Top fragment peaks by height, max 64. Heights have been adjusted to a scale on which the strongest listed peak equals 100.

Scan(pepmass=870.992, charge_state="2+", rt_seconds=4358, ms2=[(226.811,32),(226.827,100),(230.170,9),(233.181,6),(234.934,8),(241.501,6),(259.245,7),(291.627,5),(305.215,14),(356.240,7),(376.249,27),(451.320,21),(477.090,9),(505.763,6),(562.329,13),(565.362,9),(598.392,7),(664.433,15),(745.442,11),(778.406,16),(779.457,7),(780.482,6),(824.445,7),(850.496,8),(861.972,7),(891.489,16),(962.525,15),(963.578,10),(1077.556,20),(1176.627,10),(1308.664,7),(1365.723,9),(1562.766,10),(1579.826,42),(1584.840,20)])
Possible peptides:
1. (tmtpro)-AWSELADVNK(tmtpro): 0.99
Modifications: a TMTpro tag on the N-terminus and a TMTpro tag on K10; Cleavages seen: 8 of 9; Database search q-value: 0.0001; Protein: Uncharacterized protein (Bd3879, Q6MGP5); Species: Bdellovibrio bacteriovorus; Neutral mass: 1739.969 Da; Order not fixed by the main ion series: S3-E4
Peak annotations: 305.215 (cleaved tag) | 376.249 (b1) | 451.320 (y1) | 562.329 (b2) | 565.362 (y2) | 664.433 (y3) | 778.406 (b4) | 779.457 (y4) | 850.496 (y5) | 891.489 (b5) | 962.525 (b6) | 963.578 (y6) | 1077.556 (b7) | 1176.627 (b8) | 1365.723 (y9)

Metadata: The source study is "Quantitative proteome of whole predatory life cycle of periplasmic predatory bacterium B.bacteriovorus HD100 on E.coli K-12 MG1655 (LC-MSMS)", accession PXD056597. The sample derives from Bdellovibrio bacteriovorus HD100. Sample details: strain: HD100 and K-12 MG1655; material: cell pellet; genotype: wild type; medium: Ca/HEPES buffer. Protease: trypsin. Note that the instrument was Orbitrap Fusion Lumos.